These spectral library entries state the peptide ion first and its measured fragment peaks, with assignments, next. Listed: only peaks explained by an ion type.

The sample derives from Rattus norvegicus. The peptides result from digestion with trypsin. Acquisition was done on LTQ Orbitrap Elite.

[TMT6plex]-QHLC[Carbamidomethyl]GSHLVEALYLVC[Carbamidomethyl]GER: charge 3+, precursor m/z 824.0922
110.071  9999 <imm H>
175.119  2259 <y1+>
223.155  759 <internal-HL-CO>
230.170  1140 <cleaved tag>
251.150  788 <internal-HL>
358.229  915 <b1+>
413.216  887 <b5++>
447.727  1310 <b6-H2O++>
456.732  944 <b6++>
495.288  1892 <b2+>
504.187  845 <y4-NH3+>
516.256  3242 <b7-H2O++>
521.214  684 <y4+>
525.261  6952 <b7++>
581.803  2610 <b8++>
608.372  1544 <b3+>
620.282  1151 <y5+>
631.339  1136 <b9++>
695.859  1826 <b10++>
731.378  1326 <b11++>
733.366  1348 <y6+>
768.404  861 <b4+>
884.461  1216 <a6+>
894.447  1938 <b6-H2O+>
896.431  2671 <y7+>
912.456  3347 <b6+>
1009.514  1839 <y8+>
1080.552  2529 <y9+>
1209.594  3498 <y10+>
1308.663  3664 <y11+>
1421.747  1615 <y12+>
Assignment confidence: near certain, 99%

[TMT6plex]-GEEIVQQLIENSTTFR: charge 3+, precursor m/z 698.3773
101.071  3015 <imm Q>
102.055  942 <imm E>
120.081  2167 <imm F>
175.119  1841 <y1+>
228.134  1575 <internal-VQ>
230.170  2463 <cleaved tag>
257.124  1090 <internal-QQ>
305.162  597 <y2-NH3+>
322.189  561 <y2+>
423.238  548 <y3+>
517.281  820 <a3+>
524.283  675 <y4+>
545.277  6459 <b3+>
611.317  659 <y5+>
630.367  2024 <a4+>
658.362  9999 <b4+>
725.359  2375 <y6+>
729.436  782 <a5+>
757.430  5873 <b5+>
854.402  3935 <y7+>
885.487  2566 <b6+>
967.485  4213 <y8+>
1013.547  1490 <b7+>
1080.570  1745 <y9+>
Assignment confidence: near certain, 99%

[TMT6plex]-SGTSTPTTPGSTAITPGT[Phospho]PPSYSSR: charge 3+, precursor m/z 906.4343
155.081  1175 <internal-PG>
175.119  553 <y1+>
224.103  890 <internal-PGS-H2O>
230.170  546 <cleaved tag>
242.113  1101 <internal-PGS>
282.145  702 <internal-PPS>
336.096  1065 <internal-PGT[Phospho]>
343.161  499 <internal-TPGS>
414.198  925 <internal-PGSTA>
438.714  1223 <y8-H3PO4++>
475.271  503 <b3+>
515.752  532 <y10-H3PO4++>
562.303  1152 <b4+>
564.739  684 <y10++>
635.357  967 <a5+>
645.342  663 <b5-H2O+>
663.351  5263 <b5+>
696.331  1538 <y6+>
776.359  620 <y7-NH3+>
793.384  9999 <y7+>
843.442  742 <b7-H2O+>
861.452  1947 <b7+>
876.419  604 <y8-H3PO4+>
934.508  1103 <a8+>
944.490  1330 <b8-H2O+>
962.499  5585 <b8+>
1030.495  3003 <y10-H3PO4+>
1128.474  1016 <y10+>
1131.544  1196 <y11-H3PO4+>
1244.626  686 <y12-H3PO4+>
Assignment confidence: near certain, 99%

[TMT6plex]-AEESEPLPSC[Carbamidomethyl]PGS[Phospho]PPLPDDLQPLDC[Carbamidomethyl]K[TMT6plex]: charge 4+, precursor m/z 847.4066
101.071  1634 <imm Q>
133.043  1472 <imm C(cam)>
230.170  3484 <cleaved tag>
328.114  3618 <internal-PDD>
376.276  2262 <y1+>
430.250  1083 <b2+>
431.239  4775 <y5++>
441.198  1124 <internal-LPDD>
531.294  1400 <a3+>
536.307  3745 <y2+>
569.258  1431 <internal-PDDLQ>
635.303  1144 <internal-PPLPDD>
651.333  3347 <y3+>
747.371  1020 <a5+>
764.415  1637 <y4+>
775.367  6318 <b5+>
861.469  9999 <y5+>
868.959  1788 <y13++>
872.418  2051 <b6+>
957.508  1715 <a7+>
985.503  6601 <b7+>
1329.619  1153 <b10+>
1429.719  1204 <y10+>
Assignment confidence: very likely, 95%

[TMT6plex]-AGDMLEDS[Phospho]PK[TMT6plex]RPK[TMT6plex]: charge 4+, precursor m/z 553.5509
102.055  414 <imm E>
104.053  550 <imm M>
230.170  2553 <cleaved tag>
361.918  3691 <y5+++>
376.276  666 <y1+>
473.256  3415 <b3+>
473.328  2023 <y2+>
529.057  9999 <p-H3PO4++++>
529.307  8935 <p-H3PO4++++ iso1>
533.858  439 <y5-NH3++>
604.296  2004 <b4+>
698.920  438 <y8-H3PO4++>
717.380  673 <b5+>
846.422  727 <b6+>
961.450  1092 <b7+>
1030.470  593 <b8-H3PO4+>
Assignment confidence: near certain, 99%